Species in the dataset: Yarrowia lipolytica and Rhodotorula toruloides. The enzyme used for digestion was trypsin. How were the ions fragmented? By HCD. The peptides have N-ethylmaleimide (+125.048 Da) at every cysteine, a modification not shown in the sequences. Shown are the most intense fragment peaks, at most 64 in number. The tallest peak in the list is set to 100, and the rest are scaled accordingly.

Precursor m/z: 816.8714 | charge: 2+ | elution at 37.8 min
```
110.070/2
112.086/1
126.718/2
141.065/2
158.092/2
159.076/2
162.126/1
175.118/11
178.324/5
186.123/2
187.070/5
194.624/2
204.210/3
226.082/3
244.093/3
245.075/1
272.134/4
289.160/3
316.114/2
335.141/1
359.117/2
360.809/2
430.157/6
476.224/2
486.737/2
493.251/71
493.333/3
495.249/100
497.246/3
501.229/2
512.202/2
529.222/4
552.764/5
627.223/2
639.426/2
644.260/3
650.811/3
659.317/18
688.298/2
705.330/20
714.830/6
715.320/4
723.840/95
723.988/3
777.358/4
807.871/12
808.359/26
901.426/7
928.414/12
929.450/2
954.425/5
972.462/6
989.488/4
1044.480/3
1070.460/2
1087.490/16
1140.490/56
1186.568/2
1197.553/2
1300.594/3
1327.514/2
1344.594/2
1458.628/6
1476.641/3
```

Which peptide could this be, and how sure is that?
ADENVDAGRPDGFNR
Reliability: almost certain, 99%

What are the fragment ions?
112.086 → R-NH3 immonium
158.092 → y1-NH3
159.076 → a2
175.118 → y1
187.070 → b2
226.082 → internal-EN-H2O
244.093 → internal-EN
245.075 → internal-DE
272.134 → y2-NH3
289.160 → y2
316.114 → b3
359.117 → internal-DEN
430.157 → b4
476.224 → y4-NH3
486.737 → y9-NH3²⁺
493.251 → y4
495.249 → y9²⁺
501.229 → a5
512.202 → b5-NH3
529.222 → b5
552.764 → y10²⁺
627.223 → b6-NH3
644.260 → b6
650.811 → y12-NH3²⁺
659.317 → y12²⁺
688.298 → y6-NH3
705.330 → y6
714.830 → y13-H2O²⁺
715.320 → y13-NH3²⁺
723.840 → y13²⁺
807.871 → precursor-H2O²⁺
808.359 → precursor-NH3²⁺
901.426 → y8-NH3
928.414 → b9
972.462 → y9-NH3
989.488 → y9
1087.490 → y10-NH3
1140.490 → b11
1186.568 → y11-NH3
1300.594 → y12-NH3
1344.594 → b13
1458.628 → b14